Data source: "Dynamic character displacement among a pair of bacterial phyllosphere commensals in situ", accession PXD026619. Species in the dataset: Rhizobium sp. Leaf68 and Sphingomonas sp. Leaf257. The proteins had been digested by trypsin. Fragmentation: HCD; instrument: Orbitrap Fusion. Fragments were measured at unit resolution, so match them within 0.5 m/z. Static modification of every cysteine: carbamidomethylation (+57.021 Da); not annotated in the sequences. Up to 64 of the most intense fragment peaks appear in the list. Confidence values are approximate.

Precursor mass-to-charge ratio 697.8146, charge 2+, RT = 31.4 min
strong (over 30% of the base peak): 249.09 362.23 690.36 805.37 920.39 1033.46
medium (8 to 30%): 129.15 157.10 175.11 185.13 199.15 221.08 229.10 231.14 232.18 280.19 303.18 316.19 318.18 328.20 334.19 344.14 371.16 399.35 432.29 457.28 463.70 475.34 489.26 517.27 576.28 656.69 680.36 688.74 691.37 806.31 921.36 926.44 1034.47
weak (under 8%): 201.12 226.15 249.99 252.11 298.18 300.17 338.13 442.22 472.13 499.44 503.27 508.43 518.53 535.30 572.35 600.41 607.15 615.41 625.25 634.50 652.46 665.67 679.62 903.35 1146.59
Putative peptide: M(ox)TLLDDNSGEAGR [near certain, 99%]
Mods: oxidation on M1
Theoretical neutral mass: 1393.6144 Da
Matched intensity: 70%
Measured neutral mass: 1393.615 Da
Peak identities: 157.10 = y1-H2O, 175.11 = y1, 221.08 = a2, 231.14 = b2-H2O, 232.18 = y2, 249.09 = b2, 303.18 = y3, 334.19 = a3, 344.14 = b3-H2O, 362.23 = b3, 432.29 = y4, 457.28 = b4-H2O, 475.34 = b4, 489.26 = y5, 517.27 = y10++, 572.35 = b5-H2O, 576.28 = y6, 615.41 = y12-H2O++, 688.74 = prec-H2O++, 690.36 = y7, 691.37 = y7 13C, 805.37 = y8, 806.31 = y8 13C, 903.35 = y9-NH3, 920.39 = y9, 921.36 = y9 13C, 1033.46 = y10, 1034.47 = y10 13C, 1146.59 = y11